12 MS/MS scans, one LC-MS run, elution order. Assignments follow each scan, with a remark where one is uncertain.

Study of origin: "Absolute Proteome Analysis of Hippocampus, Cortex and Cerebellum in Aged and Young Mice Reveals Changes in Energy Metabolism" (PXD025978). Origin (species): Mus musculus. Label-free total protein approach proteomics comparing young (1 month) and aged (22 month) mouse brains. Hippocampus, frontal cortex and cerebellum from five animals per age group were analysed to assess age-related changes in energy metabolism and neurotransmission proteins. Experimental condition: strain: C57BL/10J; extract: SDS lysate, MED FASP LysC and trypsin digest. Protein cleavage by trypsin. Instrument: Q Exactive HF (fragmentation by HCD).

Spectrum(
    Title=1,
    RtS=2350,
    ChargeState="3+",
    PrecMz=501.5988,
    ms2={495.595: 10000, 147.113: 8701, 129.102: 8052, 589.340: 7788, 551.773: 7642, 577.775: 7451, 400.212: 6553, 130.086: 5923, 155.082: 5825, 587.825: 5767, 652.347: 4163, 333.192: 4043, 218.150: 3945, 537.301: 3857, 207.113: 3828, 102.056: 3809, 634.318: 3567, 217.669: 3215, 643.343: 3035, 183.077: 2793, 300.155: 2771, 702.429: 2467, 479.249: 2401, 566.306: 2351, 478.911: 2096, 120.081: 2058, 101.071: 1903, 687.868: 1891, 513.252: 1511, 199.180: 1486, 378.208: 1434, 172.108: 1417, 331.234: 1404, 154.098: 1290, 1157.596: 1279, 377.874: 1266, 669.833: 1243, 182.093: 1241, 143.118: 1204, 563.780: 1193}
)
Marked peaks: [(147.11, "y1"), (218.15, "y2"), (331.23, "y3"), (537.30, "y9++"), (587.83, "y10++"), (652.35, "y11++"), (687.87, "y12++"), (129.10, "y1-H2O"), (130.09, "y1-NH3"), (643.34, "y11-H2O++"), (182.09, "b2-H2O"), (183.08, "b2-NH3"), (513.25, "b9-H2O++"), (577.78, "b10-H2O++"), (634.32, "b11-H2O++"), (669.83, "b12-H2O++"), (101.07, "a1"), (172.11, "a2"), (495.60, "precursor-H2O+++"), (102.06, "E immonium")]
Best hit: QAETSRLQEELAK
How sure: 99%
Modifications: none | Theoretical neutral mass: 1501.7736 Da | Bond coverage: 7 of 12 | Protein: GRIP1-associated protein 1 (Gripap1, Q8VD04)

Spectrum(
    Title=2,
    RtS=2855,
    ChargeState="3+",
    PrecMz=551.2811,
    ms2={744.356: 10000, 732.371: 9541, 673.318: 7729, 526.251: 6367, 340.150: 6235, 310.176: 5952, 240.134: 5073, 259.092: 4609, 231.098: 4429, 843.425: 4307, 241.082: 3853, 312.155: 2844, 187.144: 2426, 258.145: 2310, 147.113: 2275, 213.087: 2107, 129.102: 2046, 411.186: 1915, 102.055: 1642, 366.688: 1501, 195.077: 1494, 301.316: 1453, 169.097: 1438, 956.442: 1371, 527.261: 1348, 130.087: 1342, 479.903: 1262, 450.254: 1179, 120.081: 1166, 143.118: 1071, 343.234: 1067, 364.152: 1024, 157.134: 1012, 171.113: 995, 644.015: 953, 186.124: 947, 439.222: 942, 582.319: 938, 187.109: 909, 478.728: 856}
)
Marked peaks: [(956.44, "y8"), (478.73, "y8++"), (479.90, "y13+++"), (187.14, "a2"), (102.06, "E immonium")]
Best hit: TLPEALAPHETERTS
How sure: 60%
Likely interfering peptide: EEVAFSEYK, 2+, precursor 551.26. Ions: y1 147.11, b2 259.09, y2 310.18, y3 439.22, y4 526.25, y5 673.32, y6 744.36, y7 843.43

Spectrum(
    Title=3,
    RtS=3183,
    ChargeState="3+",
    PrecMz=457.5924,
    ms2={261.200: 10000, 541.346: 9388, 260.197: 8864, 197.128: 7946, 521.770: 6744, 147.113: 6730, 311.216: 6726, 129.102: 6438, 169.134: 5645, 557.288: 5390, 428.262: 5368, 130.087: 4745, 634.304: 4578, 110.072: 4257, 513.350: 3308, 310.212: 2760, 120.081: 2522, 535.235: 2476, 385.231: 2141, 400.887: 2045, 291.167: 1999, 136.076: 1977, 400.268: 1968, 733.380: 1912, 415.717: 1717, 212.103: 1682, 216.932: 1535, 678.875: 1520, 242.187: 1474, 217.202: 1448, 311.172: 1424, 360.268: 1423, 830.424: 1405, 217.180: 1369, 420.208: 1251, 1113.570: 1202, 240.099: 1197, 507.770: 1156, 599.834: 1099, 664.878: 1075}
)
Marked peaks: [(147.11, "y1"), (291.17, "y3"), (420.21, "y4"), (535.24, "y5"), (634.30, "y6"), (733.38, "y7"), (830.42, "y8"), (415.72, "y8++"), (428.26, "b4"), (541.35, "b5"), (129.10, "y1-H2O"), (130.09, "y1-NH3"), (400.27, "a4"), (513.35, "a5"), (310.21, "int(LPV)")]
Best hit: RISALPVVDESGK
How sure: 99%
Modifications: none | Theoretical neutral mass: 1369.7565 Da | Bond coverage: 8 of 12 | Protein: 5'-AMP-activated protein kinase subunit gamma-2 (Prkag2, Q91WG5)

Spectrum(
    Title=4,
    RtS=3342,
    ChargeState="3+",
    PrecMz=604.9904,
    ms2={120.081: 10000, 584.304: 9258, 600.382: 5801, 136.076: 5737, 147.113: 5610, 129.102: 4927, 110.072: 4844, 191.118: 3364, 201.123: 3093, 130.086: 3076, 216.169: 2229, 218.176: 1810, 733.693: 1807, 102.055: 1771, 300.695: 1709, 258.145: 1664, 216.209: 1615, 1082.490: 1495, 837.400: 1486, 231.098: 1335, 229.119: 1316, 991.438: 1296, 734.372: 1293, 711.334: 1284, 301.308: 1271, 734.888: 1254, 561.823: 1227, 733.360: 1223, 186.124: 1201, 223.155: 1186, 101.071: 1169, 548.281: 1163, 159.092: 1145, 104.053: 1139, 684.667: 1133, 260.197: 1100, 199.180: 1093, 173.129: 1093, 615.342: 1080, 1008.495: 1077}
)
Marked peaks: [(147.11, "y1"), (600.38, "y5"), (300.70, "y5++"), (561.82, "y10++"), (129.10, "y1-H2O"), (130.09, "y1-NH3"), (1082.49, "b10-H2O"), (102.06, "a1"), (231.10, "a2"), (110.07, "H immonium"), (120.08, "F immonium")]
Best hit: EEAFTIHGTNLPVTRK
How sure: 60%

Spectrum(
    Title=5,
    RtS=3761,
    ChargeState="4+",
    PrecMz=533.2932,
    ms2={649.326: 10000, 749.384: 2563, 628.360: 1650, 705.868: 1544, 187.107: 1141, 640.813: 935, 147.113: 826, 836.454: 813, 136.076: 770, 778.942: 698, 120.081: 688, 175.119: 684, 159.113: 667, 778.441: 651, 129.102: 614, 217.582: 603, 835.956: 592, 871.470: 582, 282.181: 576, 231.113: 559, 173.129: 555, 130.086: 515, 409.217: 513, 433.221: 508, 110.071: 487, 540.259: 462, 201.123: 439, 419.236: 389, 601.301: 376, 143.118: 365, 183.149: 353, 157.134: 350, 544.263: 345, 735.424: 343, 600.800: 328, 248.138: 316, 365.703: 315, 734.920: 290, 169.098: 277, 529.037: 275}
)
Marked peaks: [(147.11, "y1"), (628.36, "y5"), (734.92, "y12++"), (778.44, "y13++"), (835.96, "y14++"), (871.47, "y15++"), (129.10, "y1-H2O"), (130.09, "y1-NH3"), (248.14, "a2"), (529.04, "precursor-NH3++++"), (120.08, "F immonium"), (735.42, "y12++ isotope"), (778.94, "y13++ isotope"), (836.45, "y14++ isotope")]
Best hit: QFIADSTLRQQTLPRPMK
How sure: 90%
Modifications: none | Theoretical neutral mass: 2129.1415 Da | Bond coverage: 6 of 17 | Protein: Protein bassoon (Bsn, O88737)

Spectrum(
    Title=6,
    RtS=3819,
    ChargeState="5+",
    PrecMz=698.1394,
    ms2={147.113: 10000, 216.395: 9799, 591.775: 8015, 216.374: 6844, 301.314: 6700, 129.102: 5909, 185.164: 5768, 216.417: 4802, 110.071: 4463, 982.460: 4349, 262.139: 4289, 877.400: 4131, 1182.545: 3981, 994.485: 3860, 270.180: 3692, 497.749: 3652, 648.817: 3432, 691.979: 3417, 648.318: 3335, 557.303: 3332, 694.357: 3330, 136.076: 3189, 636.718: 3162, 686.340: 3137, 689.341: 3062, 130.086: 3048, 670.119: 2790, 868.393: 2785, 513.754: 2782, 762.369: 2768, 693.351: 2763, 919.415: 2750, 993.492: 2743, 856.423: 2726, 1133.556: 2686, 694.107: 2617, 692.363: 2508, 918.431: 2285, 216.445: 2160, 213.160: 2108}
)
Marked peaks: [(147.11, "y1"), (557.30, "y7"), (686.34, "y8"), (762.37, "b14++"), (877.40, "b16++"), (982.46, "b18++"), (129.10, "y1-H2O"), (130.09, "y1-NH3"), (513.75, "y11-NH3++"), (868.39, "b16-H2O++"), (110.07, "H immonium")]
Best hit: AGPAWMVTRTEGHEETPLPPAQSQTQEGGPAAGK
How sure: 60%

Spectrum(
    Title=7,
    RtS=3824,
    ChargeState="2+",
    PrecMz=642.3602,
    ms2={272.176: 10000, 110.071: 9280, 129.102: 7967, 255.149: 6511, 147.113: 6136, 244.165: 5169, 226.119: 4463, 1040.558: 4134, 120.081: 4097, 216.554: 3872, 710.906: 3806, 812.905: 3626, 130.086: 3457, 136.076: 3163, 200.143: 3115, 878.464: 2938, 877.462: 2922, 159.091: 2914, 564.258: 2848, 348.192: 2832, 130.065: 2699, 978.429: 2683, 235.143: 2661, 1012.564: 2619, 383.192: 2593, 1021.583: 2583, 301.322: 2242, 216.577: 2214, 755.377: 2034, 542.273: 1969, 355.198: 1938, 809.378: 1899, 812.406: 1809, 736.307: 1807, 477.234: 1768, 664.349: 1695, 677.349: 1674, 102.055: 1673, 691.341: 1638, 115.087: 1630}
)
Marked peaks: [(147.11, "y1"), (244.17, "y2"), (1021.58, "y8"), (1040.56, "b8"), (129.10, "y1-H2O"), (130.09, "y1-NH3"), (235.14, "a2"), (1012.56, "a8"), (120.08, "F immonium"), (136.08, "Y immonium")]
Best hit: VYTIRPYFPK
How sure: 90%
Modifications: none | Theoretical neutral mass: 1282.7074 Da | Bond coverage: 3 of 9 | Protein: Protein O-GlcNAcase (Oga, Q9EQQ9)
Likely interfering peptide: WLPQQNAAHSLLSTNDK, 3+, precursor 641.66. Ions: y4 477.23, y5 564.26, y6 677.35, y8 877.46

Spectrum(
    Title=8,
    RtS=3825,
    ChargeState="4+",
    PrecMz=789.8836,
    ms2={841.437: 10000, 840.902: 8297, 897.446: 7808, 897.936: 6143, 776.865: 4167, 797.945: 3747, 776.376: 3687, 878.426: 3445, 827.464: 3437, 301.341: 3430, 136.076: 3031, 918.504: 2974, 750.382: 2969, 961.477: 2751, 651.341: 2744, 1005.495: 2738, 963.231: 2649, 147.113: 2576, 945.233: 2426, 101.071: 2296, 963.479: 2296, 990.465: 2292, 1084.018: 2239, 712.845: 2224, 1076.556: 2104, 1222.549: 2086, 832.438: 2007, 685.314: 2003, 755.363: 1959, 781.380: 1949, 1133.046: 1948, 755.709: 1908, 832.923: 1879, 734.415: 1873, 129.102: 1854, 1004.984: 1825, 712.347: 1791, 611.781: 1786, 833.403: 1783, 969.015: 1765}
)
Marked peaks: [(147.11, "y1"), (750.38, "y7"), (1222.55, "y11"), (611.78, "y11++"), (827.46, "b7"), (129.10, "y1-H2O"), (101.07, "Q immonium"), (136.08, "Y immonium")]
Best hit: SALVHRYLTGTYVQEESPEDMDAGGRFK
How sure: 60%

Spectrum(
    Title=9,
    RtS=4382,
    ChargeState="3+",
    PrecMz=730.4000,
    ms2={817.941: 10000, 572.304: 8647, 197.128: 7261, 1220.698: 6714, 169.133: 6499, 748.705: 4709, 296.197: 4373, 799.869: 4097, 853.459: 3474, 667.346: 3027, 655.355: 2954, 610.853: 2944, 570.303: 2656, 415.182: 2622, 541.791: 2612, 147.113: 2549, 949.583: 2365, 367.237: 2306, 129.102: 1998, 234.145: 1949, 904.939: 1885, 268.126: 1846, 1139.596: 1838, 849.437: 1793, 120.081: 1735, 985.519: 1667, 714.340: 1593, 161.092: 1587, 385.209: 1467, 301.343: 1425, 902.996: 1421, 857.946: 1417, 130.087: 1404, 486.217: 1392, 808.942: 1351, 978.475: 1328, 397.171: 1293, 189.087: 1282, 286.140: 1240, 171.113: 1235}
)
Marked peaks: [(147.11, "y1"), (949.58, "y8"), (1220.70, "y11"), (610.85, "y11++"), (817.94, "y15++"), (853.46, "y16++"), (903.00, "y17++"), (189.09, "b2"), (286.14, "b3"), (385.21, "b4"), (129.10, "y1-H2O"), (130.09, "y1-NH3"), (808.94, "y15-H2O++"), (268.13, "b3-H2O"), (161.09, "a2"), (296.20, "int(PVV)"), (367.24, "int(PVVA)"), (415.18, "int(PTSE)")]
Best hit: TSPVVAPTSEPSSPLHTQLLK
How sure: 90%
Modifications: none | Theoretical neutral mass: 2188.1739 Da | Bond coverage: 8 of 20 | Protein: SLIT-ROBO Rho GTPase-activating protein 2 (Srgap2, Q91Z67)

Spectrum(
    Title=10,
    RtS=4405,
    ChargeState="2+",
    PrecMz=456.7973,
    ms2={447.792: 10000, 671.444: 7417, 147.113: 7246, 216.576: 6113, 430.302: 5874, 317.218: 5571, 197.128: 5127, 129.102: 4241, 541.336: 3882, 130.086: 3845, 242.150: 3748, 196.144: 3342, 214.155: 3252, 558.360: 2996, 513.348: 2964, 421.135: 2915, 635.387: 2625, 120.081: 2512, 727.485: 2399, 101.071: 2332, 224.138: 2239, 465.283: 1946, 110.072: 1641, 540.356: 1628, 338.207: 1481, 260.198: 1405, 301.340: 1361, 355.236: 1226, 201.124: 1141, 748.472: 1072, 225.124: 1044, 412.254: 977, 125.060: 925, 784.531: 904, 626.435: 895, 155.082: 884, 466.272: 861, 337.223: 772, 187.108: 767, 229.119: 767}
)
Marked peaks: [(147.11, "y1"), (558.36, "y5"), (671.44, "y6"), (784.53, "y7"), (242.15, "b2"), (355.24, "b3"), (129.10, "y1-H2O"), (130.09, "y1-NH3"), (541.34, "y5-NH3"), (224.14, "b2-H2O"), (225.12, "b2-NH3"), (337.22, "b3-H2O"), (338.21, "b3-NH3"), (748.47, "b7-H2O"), (101.07, "a1"), (214.16, "a2"), (447.79, "precursor-H2O++"), (412.25, "int(LAVQ)")]
Best hit: QLLLAVQK
How sure: 95%
Modifications: none | Theoretical neutral mass: 911.5804 Da | Bond coverage: 4 of 7 | Protein: Chromatin remodeling regulator CECR2 (Cecr2, E9Q2Z1)

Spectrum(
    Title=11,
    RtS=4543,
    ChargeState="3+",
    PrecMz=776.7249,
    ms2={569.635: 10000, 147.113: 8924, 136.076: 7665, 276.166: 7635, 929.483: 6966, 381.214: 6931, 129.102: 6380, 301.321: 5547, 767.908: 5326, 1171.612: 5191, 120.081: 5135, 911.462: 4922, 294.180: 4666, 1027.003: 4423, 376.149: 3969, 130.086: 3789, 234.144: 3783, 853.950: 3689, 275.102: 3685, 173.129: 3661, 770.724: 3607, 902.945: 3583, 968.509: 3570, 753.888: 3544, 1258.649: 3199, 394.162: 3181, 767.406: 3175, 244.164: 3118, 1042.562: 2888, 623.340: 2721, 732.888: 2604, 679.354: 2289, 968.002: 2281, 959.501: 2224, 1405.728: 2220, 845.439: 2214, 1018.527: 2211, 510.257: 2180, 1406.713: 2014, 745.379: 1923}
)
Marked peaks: [(276.17, "y2"), (381.21, "y6++"), (753.89, "y13++"), (853.95, "y15++"), (911.46, "y16++"), (968.00, "y17++"), (1018.53, "y18++"), (679.35, "y18+++"), (394.16, "b3"), (1027.00, "b18++"), (745.38, "y13-NH3++"), (845.44, "y15-NH3++"), (959.50, "y17-NH3++"), (275.10, "b2-H2O"), (376.15, "b3-H2O"), (902.95, "b16-H2O++"), (770.72, "precursor-H2O+++"), (136.08, "Y immonium"), (968.51, "y17++ isotope")]
Best hit: (+42.01)-SYTLDSLGNPSAYRRVTETR
How sure: 90%
Modifications: acetylation on the N-terminus | Theoretical neutral mass: 2327.1506 Da | Bond coverage: 7 of 19 | Protein: Neurofilament medium polypeptide (Nefm, P08553)

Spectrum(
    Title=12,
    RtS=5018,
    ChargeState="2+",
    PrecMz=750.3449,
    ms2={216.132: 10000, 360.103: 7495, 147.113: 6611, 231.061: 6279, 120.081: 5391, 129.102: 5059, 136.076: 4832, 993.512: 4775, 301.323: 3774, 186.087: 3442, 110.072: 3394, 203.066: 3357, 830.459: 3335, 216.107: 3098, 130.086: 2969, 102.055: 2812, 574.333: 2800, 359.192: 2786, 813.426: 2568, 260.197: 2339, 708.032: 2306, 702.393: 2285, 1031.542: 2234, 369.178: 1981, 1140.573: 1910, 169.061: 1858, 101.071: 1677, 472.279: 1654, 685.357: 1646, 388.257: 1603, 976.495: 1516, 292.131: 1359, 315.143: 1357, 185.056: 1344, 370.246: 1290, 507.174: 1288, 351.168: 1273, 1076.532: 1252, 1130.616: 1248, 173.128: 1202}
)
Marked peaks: [(147.11, "y1"), (260.20, "y2"), (388.26, "y3"), (574.33, "y4"), (702.39, "y5"), (830.46, "y6"), (993.51, "y7"), (1140.57, "y8"), (231.06, "b2"), (360.10, "b3"), (507.17, "b4"), (129.10, "y1-H2O"), (130.09, "y1-NH3"), (370.25, "y3-H2O"), (685.36, "y5-NH3"), (813.43, "y6-NH3"), (976.50, "y7-NH3"), (203.07, "a2"), (292.13, "int(YQ)"), (315.14, "int(QW)"), (101.07, "Q immonium"), (102.06, "E immonium"), (120.08, "F immonium"), (136.08, "Y immonium")]
Best hit: DDEFYQQWQLK
How sure: 99%
Modifications: none | Theoretical neutral mass: 1498.6729 Da | Bond coverage: 9 of 10 | Protein: Alpha-ketoglutarate-dependent dioxygenase FTO (Fto, Q8BGW1)